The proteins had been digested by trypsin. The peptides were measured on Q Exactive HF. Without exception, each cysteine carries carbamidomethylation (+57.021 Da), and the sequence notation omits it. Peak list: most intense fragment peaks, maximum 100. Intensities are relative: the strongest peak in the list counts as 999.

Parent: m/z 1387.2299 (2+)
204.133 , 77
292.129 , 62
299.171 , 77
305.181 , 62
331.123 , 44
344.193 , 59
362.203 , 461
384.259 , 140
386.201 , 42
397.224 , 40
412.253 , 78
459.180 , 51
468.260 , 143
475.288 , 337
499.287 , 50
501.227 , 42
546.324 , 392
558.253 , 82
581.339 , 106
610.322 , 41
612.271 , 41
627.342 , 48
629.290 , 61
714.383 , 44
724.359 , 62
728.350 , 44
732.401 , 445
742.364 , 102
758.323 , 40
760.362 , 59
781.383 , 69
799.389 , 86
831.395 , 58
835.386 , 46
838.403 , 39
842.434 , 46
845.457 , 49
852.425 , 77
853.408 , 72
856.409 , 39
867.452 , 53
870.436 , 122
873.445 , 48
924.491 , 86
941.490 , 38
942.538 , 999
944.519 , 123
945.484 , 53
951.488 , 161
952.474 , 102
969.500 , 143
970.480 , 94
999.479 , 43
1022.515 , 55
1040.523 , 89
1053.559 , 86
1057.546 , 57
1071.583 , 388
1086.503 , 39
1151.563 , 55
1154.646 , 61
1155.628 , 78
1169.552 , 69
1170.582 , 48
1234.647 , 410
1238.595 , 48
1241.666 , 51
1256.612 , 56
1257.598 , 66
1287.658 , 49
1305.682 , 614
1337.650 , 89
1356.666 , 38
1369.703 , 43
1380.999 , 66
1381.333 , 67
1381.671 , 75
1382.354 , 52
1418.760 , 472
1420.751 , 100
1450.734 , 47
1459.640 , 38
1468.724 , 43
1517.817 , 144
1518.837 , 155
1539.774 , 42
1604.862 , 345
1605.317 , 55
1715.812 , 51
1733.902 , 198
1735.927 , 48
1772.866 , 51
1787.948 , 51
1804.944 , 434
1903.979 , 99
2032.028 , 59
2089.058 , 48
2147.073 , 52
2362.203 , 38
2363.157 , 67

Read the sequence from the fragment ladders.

The precursor is at m/z 1387.2299, its charge is 2+, and its neutral mass is 2772.445 Da.

y ladder, starting at 19.018 for water plus a proton, read from the C-terminus:
y2 204.133: +185.115 = maybe G + K; order not shown
y3 305.181: +101.048 = T
y4 362.203: +57.022 = G
y5 475.288: +113.085 = L/I
y6 546.324: +71.036 = A
y7 732.401: +186.077 = W
y9 942.538: +210.137 = maybe L/I + P; order not shown
y10 1071.583: +129.045 = E
y11 1234.647: +163.064 = Y
y12 1305.682: +71.035 = A
y13 1418.760: +113.078 = L/I
y14 1517.817: +99.057 = V
y15 1604.862: +87.045 = S
y16 1733.902: +129.040 = E
y17 1804.944: +71.042 = A
y ion 2362.203: +557.259 = an open gap
The whole peptide (MH+) lies 411.25 above the last y ion, matching an open gap

Beginning at a proton (1.007), read the b ions from the N-terminus:
b ion 299.171: +298.164 = an open gap
b ion 412.253: +113.082 = L/I
b ion 499.287: +87.034 = S
b ion 627.342: +128.055 = Q
b ion 742.364: +115.022 = D
b ion 870.436: +128.072 = Q
b ion 969.500: +99.064 = V
b ion 1040.523: +71.023 = A
b ion 1256.612: +216.089 = maybe D + T, or E + S; order not shown

Combined: (298.164 Da)LSQDQVAESVLAYE(210.137 Da)WALGT(185.115 Da). These steps give only the mass of each gap. L stands for leucine or isoleucine, which have the same mass.

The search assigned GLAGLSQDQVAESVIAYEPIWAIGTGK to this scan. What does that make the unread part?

Gap 298.164 -> GLAG (298.164)
Gap 210.137 -> PI (210.137)
Gap 185.115 -> GK (185.116)
Peptide mass: 2772.433 Da (calculated).

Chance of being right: 0.99
Assigned peaks: y2 = 204.133; b4 = 299.171; y3 = 305.181; int(SQD) = 331.123; y4-H2O = 344.193; y4 = 362.203; a5 = 384.259; int(GLSQ) = 386.201; int(PIW) = 397.224; b5 = 412.253; int(SQDQ) = 459.180; int(PIWA) = 468.260; y5 = 475.288; b6 = 499.287; y6 = 546.324; int(PIWAI) = 581.339; b7-NH3 = 610.322; b7 = 627.342; y7-H2O = 714.383; b8-H2O = 724.359; y7 = 732.401; b8 = 742.364; a9 = 842.434; b9-H2O = 852.425; b9-NH3 = 853.408; y16^2+ = 867.452; b9 = 870.436; y9 = 942.538; b10-H2O = 951.488; b10-NH3 = 952.474; b10 = 969.500; b11-H2O = 1022.515; b11 = 1040.523; y10-H2O = 1053.559; y10 = 1071.583; b12-H2O = 1151.563; y11 = 1234.647; b13-H2O = 1238.595; b13 = 1256.612; y12-H2O = 1287.658; y12 = 1305.682; b14-H2O = 1337.650; y13 = 1418.760; b15-H2O = 1450.734; y14 = 1517.817; b16 = 1539.774; y15 = 1604.862; y16 = 1733.902; y17-NH3 = 1787.948; y17 = 1804.944; y18 = 1903.979; y20 = 2147.073; y22 = 2362.203